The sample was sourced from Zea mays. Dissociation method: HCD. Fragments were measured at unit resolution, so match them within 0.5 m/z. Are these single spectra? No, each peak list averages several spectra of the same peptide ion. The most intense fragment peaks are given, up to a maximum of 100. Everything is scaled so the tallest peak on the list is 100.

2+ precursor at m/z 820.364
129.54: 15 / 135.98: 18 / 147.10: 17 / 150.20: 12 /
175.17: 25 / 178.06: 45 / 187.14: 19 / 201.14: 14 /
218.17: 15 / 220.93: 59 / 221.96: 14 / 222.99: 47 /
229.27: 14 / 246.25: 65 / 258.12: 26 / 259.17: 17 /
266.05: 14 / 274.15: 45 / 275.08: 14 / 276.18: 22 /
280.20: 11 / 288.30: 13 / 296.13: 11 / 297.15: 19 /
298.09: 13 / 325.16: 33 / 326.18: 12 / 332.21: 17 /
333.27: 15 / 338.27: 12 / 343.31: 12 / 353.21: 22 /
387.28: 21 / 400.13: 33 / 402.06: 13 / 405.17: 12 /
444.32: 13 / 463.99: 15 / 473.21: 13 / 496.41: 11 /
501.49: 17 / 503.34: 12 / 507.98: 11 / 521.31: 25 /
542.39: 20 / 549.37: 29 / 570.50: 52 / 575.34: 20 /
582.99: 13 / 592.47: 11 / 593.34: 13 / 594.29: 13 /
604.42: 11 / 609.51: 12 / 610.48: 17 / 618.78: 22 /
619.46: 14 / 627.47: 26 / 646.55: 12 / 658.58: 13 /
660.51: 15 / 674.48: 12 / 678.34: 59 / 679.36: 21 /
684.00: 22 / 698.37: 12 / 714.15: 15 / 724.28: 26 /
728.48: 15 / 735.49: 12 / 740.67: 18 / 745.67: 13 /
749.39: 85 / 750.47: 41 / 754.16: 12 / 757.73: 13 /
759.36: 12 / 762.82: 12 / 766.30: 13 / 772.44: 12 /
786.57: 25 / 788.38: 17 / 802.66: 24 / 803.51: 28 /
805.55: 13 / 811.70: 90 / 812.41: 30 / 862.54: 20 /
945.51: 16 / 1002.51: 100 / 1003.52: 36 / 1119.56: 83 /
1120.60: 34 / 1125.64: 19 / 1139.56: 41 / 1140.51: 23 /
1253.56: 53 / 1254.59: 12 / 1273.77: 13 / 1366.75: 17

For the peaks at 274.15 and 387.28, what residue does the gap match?
A difference of 113.13 is observed; it matches leucine or isoleucine (L/I), residue mass 113.08.

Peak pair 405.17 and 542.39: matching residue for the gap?
The two peaks differ by 137.22; this matches histidine (H), residue mass 137.06.

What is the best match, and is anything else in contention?
1. C[Carbamidomethyl]LINHGGC[Carbamidomethyl]WHETR 0.99

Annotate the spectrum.
1002.51: y8
811.70: prec-H2O 2+
246.25: a2
678.34: b6-NH3
1253.56: y10
570.50: y9 2+
274.15: b2
1139.56: y9
1003.52: y8 13C
627.47: y10 2+
175.17: y1
1140.51: y9 13C
684.00: y11 2+
276.18: y2
387.28: b3
679.36: b6-NH3 13C
542.39: y4
1366.75: y11
945.51: y7
728.48: y5
473.21: y7 2+ or a4
1254.59: y10 13C
405.17: y3